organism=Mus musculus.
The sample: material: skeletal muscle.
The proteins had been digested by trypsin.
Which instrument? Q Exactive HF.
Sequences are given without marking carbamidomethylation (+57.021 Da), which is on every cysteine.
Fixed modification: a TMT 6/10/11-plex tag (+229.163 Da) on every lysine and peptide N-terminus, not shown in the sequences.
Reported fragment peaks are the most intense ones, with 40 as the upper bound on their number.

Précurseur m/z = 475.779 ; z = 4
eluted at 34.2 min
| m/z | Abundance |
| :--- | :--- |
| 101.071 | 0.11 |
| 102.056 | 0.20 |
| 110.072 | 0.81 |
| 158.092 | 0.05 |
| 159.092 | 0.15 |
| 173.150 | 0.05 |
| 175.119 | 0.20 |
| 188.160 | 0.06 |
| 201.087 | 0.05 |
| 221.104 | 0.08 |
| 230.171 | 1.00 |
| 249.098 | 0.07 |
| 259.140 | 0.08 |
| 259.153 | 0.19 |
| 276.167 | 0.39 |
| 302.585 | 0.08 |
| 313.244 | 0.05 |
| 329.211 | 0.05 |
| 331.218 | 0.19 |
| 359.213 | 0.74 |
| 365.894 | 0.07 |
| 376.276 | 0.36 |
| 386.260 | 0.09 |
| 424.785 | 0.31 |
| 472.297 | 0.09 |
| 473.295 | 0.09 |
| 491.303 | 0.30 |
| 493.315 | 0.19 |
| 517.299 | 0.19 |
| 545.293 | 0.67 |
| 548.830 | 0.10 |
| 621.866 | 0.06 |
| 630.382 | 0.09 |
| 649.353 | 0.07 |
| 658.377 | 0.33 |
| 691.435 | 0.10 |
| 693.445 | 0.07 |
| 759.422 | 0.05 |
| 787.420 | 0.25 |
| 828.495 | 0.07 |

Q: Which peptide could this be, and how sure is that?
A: EWLEQHKDK (confident)

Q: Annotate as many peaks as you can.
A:
- y1, 376.276
- y2, 491.303
- y3²⁺, 424.785
- y4²⁺, 493.315
- y4³⁺, 329.211
- y6²⁺, 621.866
- b1, 359.213
- b2, 545.293
- b3, 658.377
- b4, 787.420
- y2-H2O, 473.295
- y5-NH3²⁺, 548.830
- a1, 331.218
- a2, 517.299
- a3, 630.382
- a4, 759.422
- imm Q, 101.071
- imm E, 102.056
- imm H, 110.072
- imm W, 159.092
- cleaved tag, 230.171

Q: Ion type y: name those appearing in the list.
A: y1, y2, y3, y4 and y6.

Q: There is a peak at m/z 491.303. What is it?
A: The identity of the m/z 491.303 peak is y2: the last 2 residues (DK), charge 1+.